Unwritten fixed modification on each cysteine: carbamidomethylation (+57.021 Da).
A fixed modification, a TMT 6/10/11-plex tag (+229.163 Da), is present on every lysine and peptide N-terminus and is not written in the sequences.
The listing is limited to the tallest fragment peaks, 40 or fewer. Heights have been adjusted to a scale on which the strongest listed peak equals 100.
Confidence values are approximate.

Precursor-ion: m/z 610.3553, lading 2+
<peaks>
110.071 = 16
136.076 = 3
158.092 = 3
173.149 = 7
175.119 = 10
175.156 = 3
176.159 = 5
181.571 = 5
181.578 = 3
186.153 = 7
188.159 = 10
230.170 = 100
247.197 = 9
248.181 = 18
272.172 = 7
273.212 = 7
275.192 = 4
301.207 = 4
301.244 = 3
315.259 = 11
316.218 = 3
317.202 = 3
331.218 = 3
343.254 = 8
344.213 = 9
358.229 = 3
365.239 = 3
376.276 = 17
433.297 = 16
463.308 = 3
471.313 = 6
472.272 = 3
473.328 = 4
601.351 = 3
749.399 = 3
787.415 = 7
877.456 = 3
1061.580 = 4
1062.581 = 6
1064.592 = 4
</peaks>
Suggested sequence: IQSNDGK, probability 0.95
Modified residues: only the fixed ones | Elemental formula: C46[13C]8H92N12[15N]2O17 | Calculated mass: 1218.6974 Da | Share of listed intensity explained: 51% | Bonds covered: 4 of 6 | From protein: Protein GOLM2 (Golm2, Q6P2L7) | Neutral mass: 1218.696 Da | Stretches of unproven order: S3-D5
What each peak is:
- tag ion, 230.170
- a1, 315.259
- b1, 343.254
- y1, 376.276
- y2, 433.297
- b2, 471.313
- prec-H2O 2+, 601.351
- y5, 749.399
- b5, 787.415
- y6, 877.456

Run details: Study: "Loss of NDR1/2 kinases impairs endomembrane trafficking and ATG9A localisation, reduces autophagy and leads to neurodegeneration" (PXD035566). Sample source (organism): Mus musculus. Experimental condition: strain: C57BL/6J background; material: hippocampus; time: postnatal day 20; extract: total proteome (phospho-enrichment flow-through), high-pH reversed-phase fraction; tmt mix: 5 control and 5 Ndr1/2 double knockout hippocampi; fraction: high-pH fraction 4. Cleaved with trypsin. Which instrument and fragmentation? Orbitrap Eclipse and HCD.